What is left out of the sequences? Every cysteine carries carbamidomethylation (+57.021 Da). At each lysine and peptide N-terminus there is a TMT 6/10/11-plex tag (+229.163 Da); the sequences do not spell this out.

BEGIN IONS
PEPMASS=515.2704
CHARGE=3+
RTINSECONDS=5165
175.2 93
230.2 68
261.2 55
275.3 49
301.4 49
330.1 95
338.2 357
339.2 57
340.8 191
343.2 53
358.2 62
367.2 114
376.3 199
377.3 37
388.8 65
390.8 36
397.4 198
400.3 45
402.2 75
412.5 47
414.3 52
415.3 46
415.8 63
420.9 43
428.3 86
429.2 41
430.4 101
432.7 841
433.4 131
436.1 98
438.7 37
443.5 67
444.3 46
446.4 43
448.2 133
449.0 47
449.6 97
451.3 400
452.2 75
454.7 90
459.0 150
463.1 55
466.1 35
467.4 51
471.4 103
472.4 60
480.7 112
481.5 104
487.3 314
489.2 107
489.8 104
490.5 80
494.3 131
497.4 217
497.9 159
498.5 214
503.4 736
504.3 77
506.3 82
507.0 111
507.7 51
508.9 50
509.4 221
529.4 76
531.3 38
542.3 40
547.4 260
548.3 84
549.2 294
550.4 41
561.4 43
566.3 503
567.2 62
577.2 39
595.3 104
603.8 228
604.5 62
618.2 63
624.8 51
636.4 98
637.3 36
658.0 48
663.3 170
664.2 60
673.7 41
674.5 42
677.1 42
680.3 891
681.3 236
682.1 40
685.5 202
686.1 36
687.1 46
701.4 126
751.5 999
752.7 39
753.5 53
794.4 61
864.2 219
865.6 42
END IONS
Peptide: FATSDLNDLYR
Match confidence: almost certain
Molecular formula: C66[13C]4H107N16[15N]O22; Calculated mass: 1542.7881 Da; Bonds covered: 8 of 10; Observed mass: 1542.789 Da
Peak identities:
175.2,y1
338.2,y2
451.3,y3
566.3,y4
680.3,y5
340.8,y5++
397.4,y6++
454.7,y7++
448.2,b2
636.4,b4
376.3,b5++
432.7,b6++
547.4,b8++
603.8,b9++
685.5,b10++
663.3,y5-NH3
531.3,b3-H2O
367.2,b5-H2O++
509.4,prec-H2O+++
452.2,y3 isotope
567.2,y4 isotope
637.3,b4 isotope
664.2,y5-NH3 isotope
681.3,y5 isotope

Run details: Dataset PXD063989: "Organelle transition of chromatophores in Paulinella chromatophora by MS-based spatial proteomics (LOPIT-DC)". Organism of origin: Paulinella chromatophora. Spatial proteomics (LOPIT-DC) of the amoeba Paulinella chromatophora to map protein localisation, including the recently acquired photosynthetic chromatophore organelle. Four independent cultures were lysed and fractionated by differential ultracentrifugation into 10 fractions plus whole cell lysate, which were TMT-labelled and pooled per replicate. The sample: material: cells; channels: 10 differential centrifugation fractions plus whole cell lysate. Proteolysis: trypsin. How were the spectra acquired? On Orbitrap Fusion Lumos, using CID. Low-resolution MS/MS; allow 0.5 m/z on fragment masses.